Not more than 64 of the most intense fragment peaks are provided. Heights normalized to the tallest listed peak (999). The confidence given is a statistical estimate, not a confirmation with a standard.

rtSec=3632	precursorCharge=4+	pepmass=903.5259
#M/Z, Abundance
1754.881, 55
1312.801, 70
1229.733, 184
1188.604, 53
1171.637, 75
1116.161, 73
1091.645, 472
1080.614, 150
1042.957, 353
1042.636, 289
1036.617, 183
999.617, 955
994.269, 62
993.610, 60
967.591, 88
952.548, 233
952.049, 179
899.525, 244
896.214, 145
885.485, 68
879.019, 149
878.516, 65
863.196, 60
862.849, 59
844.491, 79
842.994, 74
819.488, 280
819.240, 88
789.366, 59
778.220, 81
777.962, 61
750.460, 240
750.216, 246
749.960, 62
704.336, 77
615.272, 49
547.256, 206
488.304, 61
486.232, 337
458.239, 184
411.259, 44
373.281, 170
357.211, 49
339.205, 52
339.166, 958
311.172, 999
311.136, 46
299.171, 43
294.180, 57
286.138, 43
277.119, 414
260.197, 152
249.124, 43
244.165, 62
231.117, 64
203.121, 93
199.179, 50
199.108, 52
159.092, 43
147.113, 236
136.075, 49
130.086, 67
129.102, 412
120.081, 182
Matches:
* (pyro)-QAGVFEPTIVKVKSLKFATEAAITILRIDDLIK (0.90)
Mods: cyclisation to pyroglutamate on the N-terminus
Formula: C168H280N40O47
Calculated monoisotopic mass: 3610.0750 Da
Error: -0.1 ppm
Bonds covered: 14 of 32
Taxon: Homo sapiens
Precursor neutral mass: 3610.074 Da
Order taken from the database: Q1-V4, P7-V10, V12-K13, S14-K16, T19-A22, I23-D29
Peak identities:
y1 +K 147.11
y2 +I 260.20
y3 +L 373.28
y4 +D 488.30
y11 1312.80
y15²⁺ 842.99
y16²⁺ +A 878.52
y17²⁺ +F 952.05
y20²⁺ +SLK 1116.16
y22²⁺ +VK 1229.73
y23³⁺ +K 862.85
y27³⁺ 999.62
y28³⁺ +E 1042.64
y29³⁺ +F 1091.65
b4 339.17
b5 +F 486.23
b6 +E 615.27
y1-H2O 129.10
y1-NH3 130.09
y8-H2O 967.59
a4 311.17
a5 458.24
PT internal 199.11
FE-CO internal 249.12
FE internal 277.12
AAIT internal 357.21
PTIV internal 411.26
Imm-F 120.08
y17²⁺ M+1 952.55

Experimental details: The origin of the sample is Homo sapiens. The digesting enzyme was trypsin. The peptide ions were fragmented by HCD.